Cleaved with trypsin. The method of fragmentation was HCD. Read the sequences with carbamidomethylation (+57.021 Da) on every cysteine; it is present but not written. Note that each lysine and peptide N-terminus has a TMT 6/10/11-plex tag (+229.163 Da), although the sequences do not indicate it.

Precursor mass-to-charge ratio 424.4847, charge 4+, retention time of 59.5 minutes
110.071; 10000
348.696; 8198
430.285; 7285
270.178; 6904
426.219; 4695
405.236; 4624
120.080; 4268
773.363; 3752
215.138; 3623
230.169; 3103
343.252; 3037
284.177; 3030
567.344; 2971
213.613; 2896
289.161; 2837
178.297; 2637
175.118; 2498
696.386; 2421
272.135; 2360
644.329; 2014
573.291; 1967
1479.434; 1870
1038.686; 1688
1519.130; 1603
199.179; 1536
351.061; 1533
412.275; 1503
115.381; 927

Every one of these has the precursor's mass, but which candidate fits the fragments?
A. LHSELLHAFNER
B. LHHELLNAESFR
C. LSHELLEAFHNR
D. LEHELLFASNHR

C. Count of matched b and y ions: 8 for A, 2 for B, 14 for C and 4 for D.

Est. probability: 99%
Explained peaks:
110.071: immonium H
120.080: immonium F
175.118: y1
213.613: y3²⁺
230.169: cleaved tag
272.135: y2-NH3
284.177: b3²⁺
289.161: y2
343.252: b1
348.696: b4²⁺
405.236: b5²⁺
412.275: b2-H2O
426.219: y3
430.285: b2
567.344: b3
573.291: y4
644.329: y5
696.386: b4
773.363: y6